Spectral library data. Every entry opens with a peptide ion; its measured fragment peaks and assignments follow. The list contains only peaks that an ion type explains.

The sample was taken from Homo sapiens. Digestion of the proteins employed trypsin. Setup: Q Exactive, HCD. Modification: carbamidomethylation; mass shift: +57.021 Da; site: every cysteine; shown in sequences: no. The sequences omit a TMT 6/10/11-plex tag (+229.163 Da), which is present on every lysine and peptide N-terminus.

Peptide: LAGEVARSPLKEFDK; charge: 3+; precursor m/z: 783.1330
| 120.081 | 4 | = immonium F
| 230.170 | 100 | = tag ion
| 315.260 | 29 | = a1
| 343.254 | 49 | = b1
| 376.276 | 64 | = y1
| 491.303 | 14 | = y2
| 562.840 | 15 | = y5^2
| 619.382 | 11 | = y6^2
| 671.430 | 18 | = a5
| 699.424 | 67 | = b5
| 749.403 | 11 | = y4-18
| 777.462 | 5 | = precursor-17^3
| 824.988 | 21 | = y10^2
| 967.547 | 4 | = y13^2
| 986.563 | 9 | = b14^2
| 1003.071 | 5 | = y14^2
| 1110.636 | 18 | = b9
| 1124.673 | 33 | = y5
| 1223.718 | 5 | = b10
| 1237.754 | 14 | = y6
| 1648.966 | 5 | = y10
Probability correct: 0.95

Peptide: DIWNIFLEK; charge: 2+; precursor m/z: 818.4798
| 120.081 | 15 | = immonium F
| 159.092 | 9 | = immonium W
| 200.140 | 2 | = int. NI-28
| 228.134 | 2 | = int. NI
| 230.170 | 79 | = tag ion
| 300.170 | 3 | = int. IW
| 301.130 | 7 | = int. WN
| 345.197 | 100 | = b1
| 376.276 | 62 | = y1
| 414.214 | 7 | = int. IWN
| 430.286 | 38 | = a2
| 458.281 | 46 | = b2
| 487.307 | 7 | = y2-18
| 505.318 | 27 | = y2
| 616.365 | 10 | = a3
| 618.403 | 24 | = y3
| 644.360 | 28 | = b3
| 730.410 | 15 | = a4
| 740.387 | 2 | = b4-18
| 758.404 | 75 | = b4
| 765.470 | 42 | = y4
| 809.971 | 8 | = precursor-17^2
| 843.492 | 13 | = a5
| 871.487 | 34 | = b5
| 878.557 | 16 | = y5
| 990.559 | 2 | = a6
| 992.599 | 17 | = y6
| 1001.534 | 2 | = b6-17
| 1018.556 | 26 | = b6
| 1131.641 | 10 | = b7
| 1178.675 | 15 | = y7
| 1260.673 | 9 | = b8
| 1291.759 | 6 | = y8
Probability correct: 0.99

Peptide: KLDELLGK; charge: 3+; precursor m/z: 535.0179
| 230.170 | 63 | = tag ion
| 294.218 | 10 | = b1^2
| 350.759 | 5 | = b2^2
| 376.275 | 21 | = y1
| 408.273 | 100 | = b3^2
| 433.297 | 49 | = y2
| 472.794 | 57 | = b4^2
| 529.013 | 2 | = precursor-18^3
| 529.337 | 21 | = b5^2
| 546.381 | 27 | = y3
| 585.879 | 9 | = b6^2
| 587.429 | 5 | = b1
| 659.466 | 14 | = y4
| 770.499 | 4 | = y5-18
| 788.511 | 19 | = y5
| 815.541 | 10 | = b3
| 903.539 | 8 | = y6
| 944.579 | 11 | = b4
| 1016.622 | 9 | = y7
| 1057.663 | 8 | = b5
| 1170.756 | 4 | = b6
Probability correct: 0.99